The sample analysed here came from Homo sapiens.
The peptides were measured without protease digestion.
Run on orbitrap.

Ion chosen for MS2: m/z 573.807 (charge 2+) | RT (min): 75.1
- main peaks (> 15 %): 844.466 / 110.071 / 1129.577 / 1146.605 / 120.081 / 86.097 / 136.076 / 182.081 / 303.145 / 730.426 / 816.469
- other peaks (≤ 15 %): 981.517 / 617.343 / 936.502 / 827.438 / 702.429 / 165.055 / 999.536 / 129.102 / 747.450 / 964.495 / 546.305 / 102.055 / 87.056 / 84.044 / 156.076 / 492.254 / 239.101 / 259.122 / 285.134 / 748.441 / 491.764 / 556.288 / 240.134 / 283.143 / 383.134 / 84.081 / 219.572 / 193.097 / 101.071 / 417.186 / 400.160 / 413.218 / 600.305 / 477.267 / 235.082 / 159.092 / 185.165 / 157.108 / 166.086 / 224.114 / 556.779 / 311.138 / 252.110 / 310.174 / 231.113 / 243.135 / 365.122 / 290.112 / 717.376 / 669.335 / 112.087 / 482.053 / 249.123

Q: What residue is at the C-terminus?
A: Phenylalanine (F).

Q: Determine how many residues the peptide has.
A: It has 9 residues.

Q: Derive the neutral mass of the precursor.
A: The expression (m/z − 1.00728) × 2 evaluates to 1145.599 Da.

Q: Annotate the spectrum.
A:
84.044 immonium E-H2O
86.097 immonium L/I
87.056 immonium N
102.055 immonium E
110.071 immonium H
112.087 immonium R-NH3
120.081 immonium F
166.086 y1
224.114 int. NH-CO
243.135 int. LE
252.110 int. NH
285.134 y2-H2O
303.145 y2
400.160 y3-NH3
413.218 y7-H2O²⁺
417.186 y3
546.305 b4
600.305 b5-NH3
617.343 b5
702.429 a6
730.426 b6
816.469 a7
827.438 b7-NH3
844.466 b7
964.495 b8-NH3
981.517 b8
1146.605 precursor

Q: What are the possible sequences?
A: {"RFLEALNHF": "99%"}

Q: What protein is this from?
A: E3 ubiquitin-protein ligase TTC3 (TTC3, P53804), residues 591 to 599.

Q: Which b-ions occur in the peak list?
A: b4, b5, b6, b7 and b8.

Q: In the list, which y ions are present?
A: y1, y2 and y3.

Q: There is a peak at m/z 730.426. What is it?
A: Identity of m/z 730.426: b6 - the first 6 residues (RFLEAL), charge 1+.